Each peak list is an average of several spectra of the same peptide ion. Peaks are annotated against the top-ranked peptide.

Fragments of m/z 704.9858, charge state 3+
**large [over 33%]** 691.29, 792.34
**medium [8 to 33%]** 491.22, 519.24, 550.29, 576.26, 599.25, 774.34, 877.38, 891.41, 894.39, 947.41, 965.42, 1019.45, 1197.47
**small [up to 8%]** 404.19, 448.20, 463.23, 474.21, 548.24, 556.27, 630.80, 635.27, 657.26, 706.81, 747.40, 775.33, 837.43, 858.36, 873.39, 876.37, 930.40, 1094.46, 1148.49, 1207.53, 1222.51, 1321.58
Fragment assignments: y8 (792.34); y7 (691.29); y9 (891.41); y6 (576.26); b12 (965.42); b12-H2O (947.41); b11 (894.39); b6 (491.22); y5 (519.24); y10 (1019.45); y8-H2O (774.34); b13 (1094.46); y9-H2O (873.39); b14 (1222.51); y4 (448.20); b11-H2O (876.37); b7 (548.24); b10-H2O (775.33); b15 (1321.58); a6 (463.23); y11 (1148.49); b8 (635.27)
ID: AGASGFGSASTAEQVTDGADASR (99%)
PTMs: none | Elemental formula: C84H133N27O37 | Explained intensity: 76% | Cleavages seen: 12 of 22 | Residues the ladder does not order: A1-F6, A9-T11, D20-R23

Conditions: Origin (species): Zea mays. Fragmentation by CID.